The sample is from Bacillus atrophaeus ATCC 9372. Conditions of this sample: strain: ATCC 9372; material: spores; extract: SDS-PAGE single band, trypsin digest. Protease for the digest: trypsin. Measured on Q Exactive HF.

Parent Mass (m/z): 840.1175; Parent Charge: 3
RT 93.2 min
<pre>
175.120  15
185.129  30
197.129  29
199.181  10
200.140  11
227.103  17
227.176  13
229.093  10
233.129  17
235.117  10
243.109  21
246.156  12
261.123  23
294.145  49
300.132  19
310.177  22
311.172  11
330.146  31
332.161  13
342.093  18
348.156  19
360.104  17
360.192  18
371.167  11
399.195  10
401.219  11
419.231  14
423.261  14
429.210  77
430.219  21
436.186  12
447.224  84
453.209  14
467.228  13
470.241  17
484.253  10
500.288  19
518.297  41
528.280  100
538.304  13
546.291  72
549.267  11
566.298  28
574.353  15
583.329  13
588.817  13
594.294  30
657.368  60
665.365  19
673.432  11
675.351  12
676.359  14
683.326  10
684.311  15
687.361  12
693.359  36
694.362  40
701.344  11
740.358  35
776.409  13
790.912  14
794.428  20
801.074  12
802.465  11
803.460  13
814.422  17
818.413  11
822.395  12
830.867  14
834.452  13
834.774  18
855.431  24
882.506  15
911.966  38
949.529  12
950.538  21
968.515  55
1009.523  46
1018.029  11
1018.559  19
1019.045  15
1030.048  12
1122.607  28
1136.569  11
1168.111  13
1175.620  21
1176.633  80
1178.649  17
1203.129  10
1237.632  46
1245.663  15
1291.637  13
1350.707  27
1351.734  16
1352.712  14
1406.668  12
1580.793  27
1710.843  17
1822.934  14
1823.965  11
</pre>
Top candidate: IAGNQVILETEIDISQHPHIYK (prob. 99%)
Chemical formula: C113H180N30O35
Monoisotopic mass: 2517.3227 Da
Bonds covered: 15 of 21
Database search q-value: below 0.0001
From protein: Epimerase (BATR1942_07235, A0ABN3ZCH7)
Protein positions: 118-139
Stretches of unproven order: G3-Q5, T10-E11, S15-Q16, P18-H19, Y21-K22
Peak identities: 185.13 b2; 243.11 internal AGN; 300.13 internal GNQ; 310.18 y2; 371.17 internal AGNQ; 423.26 y3; 467.23 b5-NH3; 484.25 b5; 566.30 b6-NH3; 583.33 b6; 657.37 y5; 790.91 y13 2+; 794.43 y6; 834.45 parent-NH3 3+; 855.43 y14 2+; 911.97 y15 2+; 968.52 y16 2+; 1009.52 y8; 1122.61 y9; 1203.13 y21 2+; 1237.63 y10; 1350.71 y11; 1580.79 y13; 1822.93 y15